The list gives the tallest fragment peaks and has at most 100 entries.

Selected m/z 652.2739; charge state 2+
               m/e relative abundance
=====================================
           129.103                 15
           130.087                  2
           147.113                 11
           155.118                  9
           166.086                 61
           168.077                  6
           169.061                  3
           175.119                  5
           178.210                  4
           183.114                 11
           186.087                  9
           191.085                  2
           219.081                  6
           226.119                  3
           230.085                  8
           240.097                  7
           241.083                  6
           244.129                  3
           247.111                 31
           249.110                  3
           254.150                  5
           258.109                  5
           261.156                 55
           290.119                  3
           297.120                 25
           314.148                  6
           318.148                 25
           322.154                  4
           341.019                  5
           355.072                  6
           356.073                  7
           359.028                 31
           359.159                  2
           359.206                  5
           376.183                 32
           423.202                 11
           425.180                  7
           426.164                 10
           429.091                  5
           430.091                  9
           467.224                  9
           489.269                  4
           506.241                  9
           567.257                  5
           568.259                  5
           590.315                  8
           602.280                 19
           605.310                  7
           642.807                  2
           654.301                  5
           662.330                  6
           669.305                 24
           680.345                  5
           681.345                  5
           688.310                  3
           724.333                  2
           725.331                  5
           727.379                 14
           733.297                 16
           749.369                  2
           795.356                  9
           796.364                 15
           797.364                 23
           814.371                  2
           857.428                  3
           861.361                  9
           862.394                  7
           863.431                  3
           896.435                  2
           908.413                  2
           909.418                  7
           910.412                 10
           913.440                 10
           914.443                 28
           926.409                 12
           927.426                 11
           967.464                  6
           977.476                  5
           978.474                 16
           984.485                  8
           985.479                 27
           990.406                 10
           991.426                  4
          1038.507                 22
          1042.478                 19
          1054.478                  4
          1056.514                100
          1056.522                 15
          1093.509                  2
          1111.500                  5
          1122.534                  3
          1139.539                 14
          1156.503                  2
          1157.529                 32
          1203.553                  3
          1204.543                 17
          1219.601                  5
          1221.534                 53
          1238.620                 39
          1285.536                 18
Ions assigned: 175.12 = y1+ +R, 322.15 = y2+ +M[Oxidation], 423.20 = y3+ +T, 733.30 = y5+ +YM[Oxidation], 861.36 = y6+ +Q, 990.41 = y7+ +E, 186.09 = b2+ +QG, 314.15 = b3+ +Q, 359.21 = y3-CH4SO+, 506.24 = y4-CH4SO+, 669.31 = y5-CH4SO+, 797.36 = y6-CH4SO+, 926.41 = y7-CH4SO+, 168.08 = b2-H2O+, 169.06 = b2-NH3+, 297.12 = b3-NH3+, 425.18 = b4-H2O+, 426.16 = b4-NH3+
Assignment: QGQEQYM[Oxidation]TM[Oxidation]R 0.90
Modifications: oxidation on M7 and oxidation on M9; Formula: C51H82N16O20S2; Precursor mass error: -0.0 ppm; Share of listed intensity explained: 16%; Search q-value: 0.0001; Measured neutral mass: 1302.533 Da; Residues the ladder does not order: Q1-G2, Y6-M7

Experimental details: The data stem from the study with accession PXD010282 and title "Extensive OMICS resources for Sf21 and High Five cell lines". Organisms in this study: Spodoptera frugiperda and Trichoplusia ni. Sample details: strain: High Five; material: cells; extract: tryptic peptides, high pH reversed-phase prefractionated; method: MaxQuant Andromeda peak list, HCD FTMS. Digest: trypsin. Multiply charged fragments may be listed at their singly charged m/z, since the data were charge-deconvoluted.